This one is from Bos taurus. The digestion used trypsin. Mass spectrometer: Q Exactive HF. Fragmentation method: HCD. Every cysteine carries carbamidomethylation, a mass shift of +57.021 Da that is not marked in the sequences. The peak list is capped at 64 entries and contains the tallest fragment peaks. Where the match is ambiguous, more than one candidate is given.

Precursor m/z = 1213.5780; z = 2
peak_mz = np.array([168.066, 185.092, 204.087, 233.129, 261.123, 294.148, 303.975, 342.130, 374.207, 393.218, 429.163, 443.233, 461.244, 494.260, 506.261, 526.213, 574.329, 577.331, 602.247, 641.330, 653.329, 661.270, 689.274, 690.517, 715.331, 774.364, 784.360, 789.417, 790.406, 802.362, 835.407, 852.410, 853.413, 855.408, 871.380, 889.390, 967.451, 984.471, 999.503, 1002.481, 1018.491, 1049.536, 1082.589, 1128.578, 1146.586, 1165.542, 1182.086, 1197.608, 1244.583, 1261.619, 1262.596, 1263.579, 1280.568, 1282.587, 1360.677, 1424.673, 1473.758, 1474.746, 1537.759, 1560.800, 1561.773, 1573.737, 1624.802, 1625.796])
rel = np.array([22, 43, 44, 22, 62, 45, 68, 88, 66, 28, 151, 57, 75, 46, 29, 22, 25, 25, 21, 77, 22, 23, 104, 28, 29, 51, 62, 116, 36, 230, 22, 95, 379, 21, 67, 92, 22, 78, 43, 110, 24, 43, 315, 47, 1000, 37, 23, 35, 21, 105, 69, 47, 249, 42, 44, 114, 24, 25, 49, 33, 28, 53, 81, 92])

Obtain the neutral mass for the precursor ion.
The value is 2425.141 Da, the product of (m/z − 1.00728) and 2.

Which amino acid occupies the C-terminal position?
It is lysine (K).

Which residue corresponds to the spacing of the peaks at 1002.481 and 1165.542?
It works out to 163.061, which fits tyrosine (Y) (residue mass 163.063).

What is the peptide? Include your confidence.
  SPEDPYLSIYDPPVPDFTVM[+15.9949]K	0.99

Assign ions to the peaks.
1146.59 = y10 | 853.41 = y7 | 1082.59 = y10-CH4SO | 1280.57 = b11 | 802.36 = b7 | 429.16 = b4 | 789.42 = y7-CH4SO | 1424.67 = y12 | 1002.48 = b9 | 1261.62 = y11 | 689.27 = b6 | 1625.80 = y14+i | 889.39 = b8 | 342.13 = PED internal | 1624.80 = y14 | 984.47 = b9-H2O | 641.33 = y5 | 871.38 = b8-H2O | 374.21 = PYL internal | 261.12 = PY internal | 784.36 = b7-H2O | 1573.74 = b14 | 774.36 = a7 | 1537.76 = y13 | 1128.58 = y10-H2O | 494.26 = y4 | 294.15 = y2 | 1360.68 = y12-CH4SO | 1049.54 = y9 | 999.50 = y17²⁺ | 185.09 = b2 | 1165.54 = b10 | 1197.61 = y11-CH4SO | 1560.80 = y14-CH4SO | 506.26 = PPVPD internal | 715.33 = PEDPYL internal | 393.22 = y3 | 577.33 = y5-CH4SO | 1473.76 = y13-CH4SO | 835.41 = y7-H2O | 233.13 = PY-CO internal | 526.21 = b5 | 653.33 = PPVPDF internal | 602.25 = PEDPY internal | 1244.58 = y11-NH3